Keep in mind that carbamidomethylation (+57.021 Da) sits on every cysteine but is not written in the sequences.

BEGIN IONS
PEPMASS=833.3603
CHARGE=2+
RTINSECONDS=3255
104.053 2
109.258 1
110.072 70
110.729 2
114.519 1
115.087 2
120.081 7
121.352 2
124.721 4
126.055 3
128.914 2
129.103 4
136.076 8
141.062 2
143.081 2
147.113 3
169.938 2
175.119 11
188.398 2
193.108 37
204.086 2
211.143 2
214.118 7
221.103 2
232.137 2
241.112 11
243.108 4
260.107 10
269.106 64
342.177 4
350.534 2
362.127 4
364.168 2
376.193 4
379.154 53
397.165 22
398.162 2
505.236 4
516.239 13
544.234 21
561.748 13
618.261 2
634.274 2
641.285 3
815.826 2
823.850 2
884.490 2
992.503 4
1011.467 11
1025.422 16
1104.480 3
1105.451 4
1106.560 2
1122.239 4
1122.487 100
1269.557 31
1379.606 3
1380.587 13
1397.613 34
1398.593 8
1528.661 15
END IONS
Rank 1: HMQFPPMYEENSR
Posterior probability: 0.99
PTMs: none
Elemental formula: C72H104N20O22S2
Precursor error: -0.9 ppm
Explained intensity: 77%
Bonds covered: 9 of 12
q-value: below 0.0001
Protein match: Secretogranin-2 (SCG2, P13521)
Organism: Homo sapiens
Neutral mass: 1664.706 Da
Stretches of unproven order: P6-Y8, N11-S12
Assignments:
y_9+ 1122.487
Imm-H 110.072
b_2+ 269.106
b_3-H2O+ 379.154
y_11+ 1397.613
y_10+ 1269.557
b_3+ 397.165
b_4+ 544.234
y_12+ 1528.661
a_4+ 516.239
y_11-NH3+ 1380.587
y_9++ 561.748
a_2+ 241.112
y_1+ 175.119
internal MQ 260.107
Imm-Y 136.076
Imm-F 120.081
y_3+ 376.193
y_9-NH3+ 1105.451
y_4+ 505.236
y_9-H2O+ 1104.480
y_11-H2O+ 1379.606
b_5+ 641.285
Imm-M 104.053
y_5+ 634.274
internal PPMYE 618.261

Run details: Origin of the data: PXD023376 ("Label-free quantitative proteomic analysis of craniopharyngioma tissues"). Material from Homo sapiens was analysed. Frozen tumor tissue digested with trypsin; label-free nanoLC-MS/MS on Ultimate 3000 RSLC with EASY-Spray C18 50 cm column coupled to Q Exactive Plus, data-dependent top-15 HCD acquisition. Recorded for this sample: material: tumor tissue; clinical group: adamantinomatous craniopharyngioma. Protein cleavage by trypsin. Fragmentation: HCD; instrument: Q Exactive Plus.